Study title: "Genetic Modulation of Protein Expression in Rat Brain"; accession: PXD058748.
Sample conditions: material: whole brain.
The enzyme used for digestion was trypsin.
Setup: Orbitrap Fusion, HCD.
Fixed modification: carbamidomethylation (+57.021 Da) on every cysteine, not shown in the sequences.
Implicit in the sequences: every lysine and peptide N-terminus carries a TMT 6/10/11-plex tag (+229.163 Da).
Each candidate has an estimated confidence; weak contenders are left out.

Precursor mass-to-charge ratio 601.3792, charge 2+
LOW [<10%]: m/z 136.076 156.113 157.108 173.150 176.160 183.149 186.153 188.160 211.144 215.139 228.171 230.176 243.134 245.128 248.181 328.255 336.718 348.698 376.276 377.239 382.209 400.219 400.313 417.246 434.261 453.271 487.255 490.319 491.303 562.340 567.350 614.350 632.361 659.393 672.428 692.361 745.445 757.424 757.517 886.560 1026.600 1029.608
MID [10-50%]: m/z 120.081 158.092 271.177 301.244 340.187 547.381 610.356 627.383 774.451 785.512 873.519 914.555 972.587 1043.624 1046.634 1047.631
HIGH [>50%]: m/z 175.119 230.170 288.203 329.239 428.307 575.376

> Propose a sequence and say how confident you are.
* VVFPLELR	99%

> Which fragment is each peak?
y1: 175.12
y2: 288.20
y3: 417.25
y5: 627.38
y6: 774.45
y7: 873.52
b1: 329.24
b2: 428.31
b3: 575.38
b4: 672.43
b5: 785.51
b6: 914.56
y1-H2O: 157.11
y1-NH3: 158.09
y2-NH3: 271.18
y3-NH3: 400.22
y5-NH3: 610.36
y6-NH3: 757.42
a1: 301.24
a2: 400.31
a3: 547.38
a5: 757.52
a6: 886.56
int(PL-CO): 183.15
int(PL): 211.14
int(LE-CO): 215.14
int(LE): 243.13
int(FP): 245.13
int(PLE): 340.19
int(PLEL): 453.27
int(FPLE): 487.26
immonium F: 120.08
whole tag: 230.17

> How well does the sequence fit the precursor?
The calculated m/z equals 601.3789; accordingly, the error equals +0.4 ppm.

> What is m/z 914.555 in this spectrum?
The peak at m/z 914.555 is assigned to b6, which represents the first 6 residues (VVFPLE), charge 1+.

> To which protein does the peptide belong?
Ubiquitin carboxyl-terminal hydrolase 12 (Usp12, D0RB01), residues 278 to 285 (shared; other genes: 3).

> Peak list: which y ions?
y1, y2, y3, y5, y6 and y7.